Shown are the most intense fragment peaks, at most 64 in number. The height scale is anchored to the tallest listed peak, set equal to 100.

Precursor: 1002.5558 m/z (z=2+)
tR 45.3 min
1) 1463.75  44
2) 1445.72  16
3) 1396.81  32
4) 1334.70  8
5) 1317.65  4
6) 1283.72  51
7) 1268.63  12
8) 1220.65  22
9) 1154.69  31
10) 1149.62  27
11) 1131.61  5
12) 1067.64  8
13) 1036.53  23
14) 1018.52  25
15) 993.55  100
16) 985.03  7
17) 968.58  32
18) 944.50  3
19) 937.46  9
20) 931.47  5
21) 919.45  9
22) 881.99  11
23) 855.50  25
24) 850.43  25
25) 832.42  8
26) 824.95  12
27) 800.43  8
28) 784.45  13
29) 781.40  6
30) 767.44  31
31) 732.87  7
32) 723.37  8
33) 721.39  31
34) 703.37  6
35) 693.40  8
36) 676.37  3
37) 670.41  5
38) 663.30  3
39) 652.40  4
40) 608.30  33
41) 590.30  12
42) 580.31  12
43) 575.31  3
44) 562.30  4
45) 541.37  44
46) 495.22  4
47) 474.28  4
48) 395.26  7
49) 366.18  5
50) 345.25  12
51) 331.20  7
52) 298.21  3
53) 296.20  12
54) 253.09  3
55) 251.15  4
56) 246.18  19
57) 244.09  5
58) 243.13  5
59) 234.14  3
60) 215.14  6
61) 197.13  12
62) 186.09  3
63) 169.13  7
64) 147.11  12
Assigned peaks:
y1 +K	147.11
y2 +V	246.18
y3 +V	345.25
y5 +PV	541.37
y6 +E	670.41
y7 +N	784.45
y8 +A	855.50
y9 +L	968.58
y11 +SV	1154.69
y12 +E	1283.72
y13 +L	1396.81
y14(2+) +H	767.44
y15(2+) +D	824.95
b2 +EL	243.13
b5 +LDH	608.30
b6 +L	721.39
b7 +E	850.43
b8 +S	937.46
b9 +V	1036.53
b10 +L	1149.62
b10(2+)	575.31
b11 +A	1220.65
b12 +N	1334.70
b13 +E	1463.75
y6-H2O	652.40
b5-H2O	590.30
b6-H2O	703.37
b7-H2O	832.42
b8-H2O	919.45
b9-H2O	1018.52
b10-H2O	1131.61
b13-H2O	1445.72
b13-H2O(2+)	723.37
a2	215.14
a5	580.31
a6	693.40
precursor-H2O(2+)	993.55
int. AN	186.09
int. NE	244.09
int. HL	251.15
int. DH	253.09
int. PVV	296.20
int. VVV	298.21
int. LDH	366.18
int. PVVV	395.26
int. DHLE	495.22
Proposed peptides:
#1 ELLDHLESVLANEPVVVK, 99%
PTMs: none
Elemental formula: C90H150N22O29
Precursor error: +1.6 ppm
Intensity explained: 88%
Cleavages seen: 15 of 17
Order not fixed by the main ion series: E1-L2, P14-V15

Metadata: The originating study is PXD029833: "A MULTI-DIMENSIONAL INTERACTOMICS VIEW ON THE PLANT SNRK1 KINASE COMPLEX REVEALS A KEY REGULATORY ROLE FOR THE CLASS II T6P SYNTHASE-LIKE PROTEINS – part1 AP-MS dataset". The biological source of the sample is Arabidopsis thaliana. Digestion: trypsin.